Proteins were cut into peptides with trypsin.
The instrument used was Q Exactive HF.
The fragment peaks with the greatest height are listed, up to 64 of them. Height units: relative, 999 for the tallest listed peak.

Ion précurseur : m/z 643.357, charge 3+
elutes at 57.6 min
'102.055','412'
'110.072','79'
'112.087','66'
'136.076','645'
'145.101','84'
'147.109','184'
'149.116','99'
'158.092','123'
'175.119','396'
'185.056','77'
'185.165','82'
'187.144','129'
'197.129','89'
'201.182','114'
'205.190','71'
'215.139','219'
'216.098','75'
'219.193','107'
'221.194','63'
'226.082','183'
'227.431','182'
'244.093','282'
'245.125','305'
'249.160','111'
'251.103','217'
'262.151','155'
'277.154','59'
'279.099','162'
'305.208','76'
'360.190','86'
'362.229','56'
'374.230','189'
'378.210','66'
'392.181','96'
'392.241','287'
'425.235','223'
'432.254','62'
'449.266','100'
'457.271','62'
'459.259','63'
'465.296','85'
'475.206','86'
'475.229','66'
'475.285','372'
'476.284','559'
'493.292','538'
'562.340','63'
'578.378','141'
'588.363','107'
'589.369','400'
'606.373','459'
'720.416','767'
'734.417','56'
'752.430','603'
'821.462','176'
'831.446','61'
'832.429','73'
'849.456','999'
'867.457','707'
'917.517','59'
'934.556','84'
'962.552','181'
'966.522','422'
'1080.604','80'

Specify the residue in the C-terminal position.
The residue is arginine (R).

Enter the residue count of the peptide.
Peptide length = 14 residues.

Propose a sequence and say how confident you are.
[iTRAQ8plex]-STLNELVDYITISR [firm, 99%]

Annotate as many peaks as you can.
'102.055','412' E immonium
'110.072','79' n/a
'112.087','66' R-NH3 immonium
'136.076','645' Y immonium
'145.101','84' n/a
'147.109','184' n/a
'149.116','99' n/a
'158.092','123' y1-NH3
'175.119','396' y1
'185.056','77' n/a
'185.165','82' n/a
'187.144','129' int TL-CO
'197.129','89' int TL-H2O
'201.182','114' n/a
'205.190','71' n/a
'215.139','219' int TL
'216.098','75' int NE-CO
'219.193','107' n/a
'221.194','63' n/a
'226.082','183' int NE-H2O
'227.431','182' n/a
'244.093','282' int NE
'245.125','305' y2-NH3
'249.160','111' int YI-CO
'251.103','217' int DY-CO
'262.151','155' y2
'277.154','59' int YI
'279.099','162' int DY
'305.208','76' n/a
'360.190','86' n/a
'362.229','56' n/a
'374.230','189' n/a
'378.210','66' n/a
'392.181','96' int DYI
'392.241','287' b1
'425.235','223' y7-H2O^2+
'432.254','62' n/a
'449.266','100' n/a
'457.271','62' n/a
'459.259','63' y4-NH3
'465.296','85' a2
'475.206','86' n/a
'475.229','66' n/a
'475.285','372' b2-H2O
'476.284','559' y4
'493.292','538' b2
'562.340','63' n/a
'578.378','141' a3
'588.363','107' b3-H2O
'589.369','400' y5
'606.373','459' b3
'720.416','767' b4
'734.417','56' y6-H2O
'752.430','603' y6
'821.462','176' a5
'831.446','61' b5-H2O
'832.429','73' b5-NH3
'849.456','999' b5
'867.457','707' y7
'917.517','59' n/a
'934.556','84' a6
'962.552','181' b6
'966.522','422' y8
'1080.604','80' n/a

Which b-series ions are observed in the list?
b1, b2, b3, b4, b5 and b6.

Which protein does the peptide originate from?
Serine/threonine-protein phosphatase 2A 56 kDa regulatory subunit (PPP2R5E, A0A452G2S7), residues 91 to 104.